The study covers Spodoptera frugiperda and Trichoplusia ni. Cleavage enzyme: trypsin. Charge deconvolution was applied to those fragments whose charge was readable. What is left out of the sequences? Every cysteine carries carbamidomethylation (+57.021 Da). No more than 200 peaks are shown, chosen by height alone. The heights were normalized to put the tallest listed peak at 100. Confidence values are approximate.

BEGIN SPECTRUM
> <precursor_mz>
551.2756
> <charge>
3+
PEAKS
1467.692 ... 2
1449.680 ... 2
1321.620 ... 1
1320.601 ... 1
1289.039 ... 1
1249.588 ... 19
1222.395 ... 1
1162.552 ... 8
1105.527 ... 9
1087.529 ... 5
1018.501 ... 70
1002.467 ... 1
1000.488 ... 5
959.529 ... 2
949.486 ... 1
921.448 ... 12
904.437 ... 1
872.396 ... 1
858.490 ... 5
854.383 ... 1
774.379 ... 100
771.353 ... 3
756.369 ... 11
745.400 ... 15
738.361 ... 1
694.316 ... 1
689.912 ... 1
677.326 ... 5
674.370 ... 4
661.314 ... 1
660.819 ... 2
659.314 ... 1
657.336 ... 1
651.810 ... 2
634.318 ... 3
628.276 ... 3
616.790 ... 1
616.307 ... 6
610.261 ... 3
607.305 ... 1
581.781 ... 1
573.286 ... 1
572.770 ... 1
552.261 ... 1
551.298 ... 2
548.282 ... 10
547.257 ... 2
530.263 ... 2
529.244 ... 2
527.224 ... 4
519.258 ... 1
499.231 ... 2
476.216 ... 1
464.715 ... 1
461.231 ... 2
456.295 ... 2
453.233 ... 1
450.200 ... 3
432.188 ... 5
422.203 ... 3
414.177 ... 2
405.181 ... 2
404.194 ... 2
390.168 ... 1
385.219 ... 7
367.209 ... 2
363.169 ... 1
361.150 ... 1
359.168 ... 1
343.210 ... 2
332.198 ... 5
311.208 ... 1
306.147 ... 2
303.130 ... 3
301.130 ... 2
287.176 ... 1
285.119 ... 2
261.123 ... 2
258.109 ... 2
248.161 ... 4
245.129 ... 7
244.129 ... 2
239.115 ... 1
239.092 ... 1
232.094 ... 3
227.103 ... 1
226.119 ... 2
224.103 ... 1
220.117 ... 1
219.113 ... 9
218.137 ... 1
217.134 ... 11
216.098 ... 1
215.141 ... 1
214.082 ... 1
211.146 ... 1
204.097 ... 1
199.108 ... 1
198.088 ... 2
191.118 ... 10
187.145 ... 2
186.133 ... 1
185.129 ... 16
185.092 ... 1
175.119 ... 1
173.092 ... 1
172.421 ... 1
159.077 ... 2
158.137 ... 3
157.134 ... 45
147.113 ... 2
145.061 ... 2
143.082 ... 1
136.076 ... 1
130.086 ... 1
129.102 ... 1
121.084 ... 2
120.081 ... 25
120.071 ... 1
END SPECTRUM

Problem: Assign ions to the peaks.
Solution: 120.081 -> Imm-F; 121.084 -> Imm-F iso1; 129.102 -> y(1)-H2O; 130.086 -> y(1)-NH3; 136.076 -> Imm-Y; 145.061 -> internal-SG; 147.113 -> y(1); 157.134 -> a(2); 158.137 -> a(2) iso1; 159.077 -> internal-AS; 185.092 -> internal-SP; 185.129 -> b(2); 186.133 -> b(2) iso1; 191.118 -> internal-FA-CO; 198.088 -> internal-ASG-H2O; 199.108 -> internal-PE-CO; 214.082 -> internal-SGS-H2O; 216.098 -> internal-ASG; 217.134 -> internal-PF-CO; 218.137 -> internal-PF-CO iso1; 219.113 -> internal-FA; 220.117 -> internal-FA iso1; 227.103 -> internal-PE; 232.094 -> internal-SGS; 239.115 -> internal-HT; 245.129 -> internal-PF; 248.161 -> y(2); 301.130 -> internal-YH; 303.130 -> internal-ASGS; 306.147 -> internal-FAS; 332.198 -> b(3); 363.169 -> internal-FASG; 367.209 -> y(3)-H2O; 385.219 -> y(3); 390.168 -> internal-PEY; 461.231 -> y(7)++; 527.224 -> internal-PEYH; 548.282 -> y(4); 572.770 -> y(10)-H2O++; 581.781 -> y(10)++; 616.307 -> b(7)-H2O; 628.276 -> internal-PEYHT; 634.318 -> b(7); 651.810 -> y(12)-H2O++; 659.314 -> y(5)-H2O; 660.819 -> y(12)++; 677.326 -> y(5); 756.369 -> y(6)-H2O; 774.379 -> y(6); 921.448 -> y(7); 1000.488 -> y(8)-H2O; 1018.501 -> y(8); 1087.529 -> y(9)-H2O; 1105.527 -> y(9); 1162.552 -> y(10); 1249.588 -> y(11); 1449.680 -> y(13)-H2O; 1467.692 -> y(13)

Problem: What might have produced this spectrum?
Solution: AIFASGSPFPEYHTK [almost certain, 99%]